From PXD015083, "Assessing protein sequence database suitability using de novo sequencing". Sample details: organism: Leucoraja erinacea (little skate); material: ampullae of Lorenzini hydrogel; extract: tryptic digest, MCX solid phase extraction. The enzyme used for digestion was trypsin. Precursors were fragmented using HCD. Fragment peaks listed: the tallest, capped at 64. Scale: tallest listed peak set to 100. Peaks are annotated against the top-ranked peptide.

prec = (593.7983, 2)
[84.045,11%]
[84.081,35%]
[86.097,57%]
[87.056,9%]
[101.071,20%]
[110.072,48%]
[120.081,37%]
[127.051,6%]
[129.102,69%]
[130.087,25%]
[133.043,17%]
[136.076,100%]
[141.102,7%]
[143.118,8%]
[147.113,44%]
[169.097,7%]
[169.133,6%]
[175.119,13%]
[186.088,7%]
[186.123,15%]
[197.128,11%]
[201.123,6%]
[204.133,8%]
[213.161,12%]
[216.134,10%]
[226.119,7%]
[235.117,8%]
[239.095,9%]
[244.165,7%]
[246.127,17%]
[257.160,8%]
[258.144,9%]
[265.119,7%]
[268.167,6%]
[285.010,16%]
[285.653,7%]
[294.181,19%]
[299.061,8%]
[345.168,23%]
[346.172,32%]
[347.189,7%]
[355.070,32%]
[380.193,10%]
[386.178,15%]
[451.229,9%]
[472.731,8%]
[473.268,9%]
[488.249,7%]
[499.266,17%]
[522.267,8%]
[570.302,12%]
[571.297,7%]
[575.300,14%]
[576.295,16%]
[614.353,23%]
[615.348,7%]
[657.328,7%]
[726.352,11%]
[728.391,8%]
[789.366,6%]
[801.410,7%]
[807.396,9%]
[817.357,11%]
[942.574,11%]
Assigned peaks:
ion	m/z
y1 +K	147.113
y7	807.396
y8++ +H	472.731
b3 +IEH	380.193
y1-H2O	129.102
y1-NH3	130.087
y2-H2O	257.160
y2-NH3	258.144
Imm-E-H2O	84.045
Imm-K-NH3	84.081
Imm-L/I	86.097
Imm-N	87.056
Imm-Q	101.071
Imm-H	110.072
Imm-F	120.081
Candidate: IEHVGDFNQK
Posterior probability: 90%
Lower-ranked matches: none found
Mods: none
Elemental formula: C52H79N15O17
Theoretical neutral mass: 1185.5778 Da
Mass error: +3.5 ppm
Matched intensity: 38%
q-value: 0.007